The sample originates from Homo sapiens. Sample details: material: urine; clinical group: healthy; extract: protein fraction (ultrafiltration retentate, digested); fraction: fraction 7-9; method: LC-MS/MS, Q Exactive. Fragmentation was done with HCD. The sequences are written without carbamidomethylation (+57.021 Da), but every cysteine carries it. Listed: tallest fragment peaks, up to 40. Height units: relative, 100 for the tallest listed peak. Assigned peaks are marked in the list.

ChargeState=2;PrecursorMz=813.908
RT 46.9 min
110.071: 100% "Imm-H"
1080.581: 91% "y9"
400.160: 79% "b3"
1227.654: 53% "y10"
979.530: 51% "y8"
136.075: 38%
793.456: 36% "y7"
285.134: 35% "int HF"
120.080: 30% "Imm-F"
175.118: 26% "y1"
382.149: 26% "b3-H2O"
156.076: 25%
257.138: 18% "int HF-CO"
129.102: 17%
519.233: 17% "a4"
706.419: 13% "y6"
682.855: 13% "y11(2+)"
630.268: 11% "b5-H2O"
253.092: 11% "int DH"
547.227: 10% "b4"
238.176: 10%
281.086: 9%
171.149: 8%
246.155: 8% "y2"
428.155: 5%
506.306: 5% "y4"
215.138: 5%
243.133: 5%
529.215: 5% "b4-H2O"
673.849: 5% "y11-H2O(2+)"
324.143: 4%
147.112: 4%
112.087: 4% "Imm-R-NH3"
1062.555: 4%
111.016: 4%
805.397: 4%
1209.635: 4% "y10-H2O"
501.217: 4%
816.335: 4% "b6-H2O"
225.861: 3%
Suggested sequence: FDHFTWSSLFLAR (prob. 0.99)
Modified residues: none | Chemical formula: C79H107N19O19 | Calculated mass: 1625.7991 Da | Protein: Corticosteroid-binding globulin (SERPINA6, P08185) | Position in protein: 388-400 | Measured neutral mass: 1625.801 Da | Residues whose order the peaks leave open: F1-D2, S8-L9, F10-L11